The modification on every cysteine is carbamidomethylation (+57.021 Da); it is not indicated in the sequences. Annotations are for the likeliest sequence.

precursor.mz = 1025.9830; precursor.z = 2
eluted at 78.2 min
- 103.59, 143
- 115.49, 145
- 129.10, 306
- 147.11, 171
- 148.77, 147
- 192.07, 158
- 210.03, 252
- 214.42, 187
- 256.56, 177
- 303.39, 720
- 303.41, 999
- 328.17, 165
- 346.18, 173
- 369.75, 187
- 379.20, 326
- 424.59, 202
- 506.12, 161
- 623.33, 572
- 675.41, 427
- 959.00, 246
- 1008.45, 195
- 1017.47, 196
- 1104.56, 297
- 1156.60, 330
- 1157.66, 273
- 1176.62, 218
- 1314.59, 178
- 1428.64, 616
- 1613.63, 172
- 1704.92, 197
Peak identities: 147.11 y1; 379.20 y3; 623.33 y5; 1314.59 b11; 1428.64 b12; 129.10 y1-18; 1017.47 precursor-17^2+; 328.17 internal PFT-18; 346.18 internal PFT
Assignment: VAEEEQTRQNENPFTMK [very likely, 90%]
Elemental formula: C85H135N25O32S; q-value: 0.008; Protein: Large ribosomal subunit protein uL16m (mRpL16, O46082); Location: 212-228; Measured neutral mass: 2049.951 Da; Order taken from the database: V1-E11, P13-F14, T15-M16

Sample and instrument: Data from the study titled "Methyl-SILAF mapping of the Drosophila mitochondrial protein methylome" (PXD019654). The sample was taken from Drosophila melanogaster. The study maps mitochondrial protein methylation in Drosophila larvae using stable isotope labelling of amino acids in flies (methyl-SILAF) on holidic food. These runs appear to test whether folate species contribute methyl groups to proteins: larvae were fed heavy-labelled serine and total lysates were compared with a background run. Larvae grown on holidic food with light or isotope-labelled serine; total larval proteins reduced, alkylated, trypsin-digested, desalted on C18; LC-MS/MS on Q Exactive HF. Proteins were digested with trypsin. The technique used to fragment the peptides was HCD.